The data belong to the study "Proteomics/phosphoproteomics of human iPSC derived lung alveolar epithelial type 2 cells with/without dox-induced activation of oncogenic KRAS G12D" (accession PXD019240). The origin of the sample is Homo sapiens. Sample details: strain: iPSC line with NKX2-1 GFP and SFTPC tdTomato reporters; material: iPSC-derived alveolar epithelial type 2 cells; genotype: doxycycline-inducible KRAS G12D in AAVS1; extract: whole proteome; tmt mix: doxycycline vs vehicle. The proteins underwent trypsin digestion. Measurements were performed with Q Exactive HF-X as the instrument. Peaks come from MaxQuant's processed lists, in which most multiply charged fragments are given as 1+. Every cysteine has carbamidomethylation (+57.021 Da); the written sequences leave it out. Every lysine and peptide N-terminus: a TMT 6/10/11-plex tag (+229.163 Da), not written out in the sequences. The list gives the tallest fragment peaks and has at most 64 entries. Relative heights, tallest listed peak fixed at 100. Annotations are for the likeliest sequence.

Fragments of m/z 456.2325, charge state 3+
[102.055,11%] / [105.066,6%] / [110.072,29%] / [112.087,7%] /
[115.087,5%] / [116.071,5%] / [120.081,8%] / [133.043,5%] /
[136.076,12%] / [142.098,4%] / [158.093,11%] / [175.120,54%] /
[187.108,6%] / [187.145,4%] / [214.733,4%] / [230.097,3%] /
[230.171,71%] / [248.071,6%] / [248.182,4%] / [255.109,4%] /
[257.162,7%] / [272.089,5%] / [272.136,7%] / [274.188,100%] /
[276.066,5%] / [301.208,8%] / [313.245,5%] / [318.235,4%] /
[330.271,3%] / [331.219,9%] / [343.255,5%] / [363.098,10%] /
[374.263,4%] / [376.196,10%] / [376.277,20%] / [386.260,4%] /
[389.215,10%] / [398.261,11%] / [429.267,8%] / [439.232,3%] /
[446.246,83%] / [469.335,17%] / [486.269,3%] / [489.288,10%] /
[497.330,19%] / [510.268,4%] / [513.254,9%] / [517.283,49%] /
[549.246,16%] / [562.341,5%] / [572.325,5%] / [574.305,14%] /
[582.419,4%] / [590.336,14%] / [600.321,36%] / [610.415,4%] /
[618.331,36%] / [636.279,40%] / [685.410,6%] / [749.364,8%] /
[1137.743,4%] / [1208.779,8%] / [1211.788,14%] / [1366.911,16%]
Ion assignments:
ion	m/z
y1 +R	175.120
y2 +V	274.188
y3 +D	389.215
y4 +C	549.246
y5 +S	636.279
y6 +L	749.364
b1 +T	331.219
b2 +D	446.246
b3 +A	517.283
b4 +T	618.331
y1-NH3	158.093
y2-NH3	257.162
b4-H2O	600.321
a3	489.288
a4	590.336
int. SC	248.071
int. CD	276.066
int. SCD	363.098
imm(R-NH3)	112.087
imm(C(cam))	133.043
intact tag	230.171
Best candidate: TDATLSCDVR
Assignment confidence: secure
Modifications: only the fixed ones
Monoisotopic mass: 1365.6761 Da
Precursor error: -0.3 ppm
Explained intensity: 64%
Cleavages seen: 9 of 9
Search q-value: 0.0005
Protein: Nectin-2 (NECTIN2, Q92692)
Location: 277-286